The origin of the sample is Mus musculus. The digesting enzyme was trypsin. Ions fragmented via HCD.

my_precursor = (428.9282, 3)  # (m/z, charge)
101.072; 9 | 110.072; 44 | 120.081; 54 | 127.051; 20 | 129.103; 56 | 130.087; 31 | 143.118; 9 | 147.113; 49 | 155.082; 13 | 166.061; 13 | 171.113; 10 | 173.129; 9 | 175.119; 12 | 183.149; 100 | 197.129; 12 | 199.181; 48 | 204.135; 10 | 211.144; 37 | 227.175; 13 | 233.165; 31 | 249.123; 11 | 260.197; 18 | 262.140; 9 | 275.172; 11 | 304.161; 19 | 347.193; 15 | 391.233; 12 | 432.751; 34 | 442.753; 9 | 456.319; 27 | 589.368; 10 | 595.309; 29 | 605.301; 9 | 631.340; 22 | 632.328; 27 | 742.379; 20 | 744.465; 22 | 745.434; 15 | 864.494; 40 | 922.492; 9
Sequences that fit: {"LPPLPSSHPVLK": "90%"}
Chemical formula: C61H101N15O15
Precursor mass error: +2.0 ppm
Matched intensity: 49%
Backbone bonds with an ion: 6 of 11
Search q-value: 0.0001
Organism: Mus musculus
Observed mass: 1283.763 Da
Order taken from the database: P3-L4, P5-H8, P9-V10
Fragment assignments: 147.113 -> y1; 260.197 -> y2; 456.319 -> y4; 864.494 -> y8; 432.751 -> y8 2+; 391.233 -> y11 3+; 211.144 -> b2; 129.103 -> y1-H2O; 130.087 -> y1-NH3; 183.149 -> a2; 197.129 -> internal PV; 605.301 -> internal PSSHPV; 110.072 -> immonium H